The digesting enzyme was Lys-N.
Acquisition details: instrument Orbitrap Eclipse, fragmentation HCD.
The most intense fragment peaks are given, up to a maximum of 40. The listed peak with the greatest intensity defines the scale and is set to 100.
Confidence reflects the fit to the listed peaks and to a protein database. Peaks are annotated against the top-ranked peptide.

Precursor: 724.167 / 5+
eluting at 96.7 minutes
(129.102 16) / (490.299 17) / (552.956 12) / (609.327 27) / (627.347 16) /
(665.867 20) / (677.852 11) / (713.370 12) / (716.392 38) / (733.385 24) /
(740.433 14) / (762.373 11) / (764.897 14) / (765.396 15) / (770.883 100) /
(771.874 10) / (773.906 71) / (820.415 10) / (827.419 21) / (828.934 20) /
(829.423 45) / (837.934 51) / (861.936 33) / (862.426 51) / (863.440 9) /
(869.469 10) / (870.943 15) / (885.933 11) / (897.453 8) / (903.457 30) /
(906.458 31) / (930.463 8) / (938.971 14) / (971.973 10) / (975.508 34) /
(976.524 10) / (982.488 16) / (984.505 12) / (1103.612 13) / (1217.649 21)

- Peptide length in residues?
  Number of residues: 31.

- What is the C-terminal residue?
  Threonine, T.

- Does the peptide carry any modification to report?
  No, none to report.

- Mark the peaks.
    490.299 y4
  733.385 y6
  862.426 y7
  975.508 y8
  1103.612 y9
  1217.649 y10
  609.327 y10++
  665.867 y11++
  716.392 y12++
  773.906 y13++
  837.934 y14++
  903.457 y15++
  938.971 y16++
  982.488 y17++
  627.347 b5
  740.433 b6
  869.469 b7
  984.505 b8
  677.852 b11++
  713.370 b12++
  770.883 b13++
  827.419 b14++
  870.943 b15++
  906.458 b16++
  971.973 b17++
  764.897 y13-H2O++
  765.396 y13-NH3++
  828.934 y14-H2O++
  829.423 y14-NH3++
  930.463 y16-NH3++
  762.373 b13-NH3++
  861.936 b15-H2O++
  897.453 b16-H2O++

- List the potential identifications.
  {"KQLQELEDKQNADISAMQDTINKLENELRTT": "almost certain"}

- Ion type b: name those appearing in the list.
  b5, b6, b7, b8, b11, b12, b13, b14, b15, b16 and b17.

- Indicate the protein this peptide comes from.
  Neurofilament light polypeptide (NEFL, P07196), residues 331 to 361.

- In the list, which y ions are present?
  y4, y6, y7, y8, y9, y10, y11, y12, y13, y14, y15, y16 and y17.

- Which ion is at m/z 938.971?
  What appears at m/z 938.971 is y16++, namely the last 16 residues (AMQDTINKLENELRTT), charge 2+.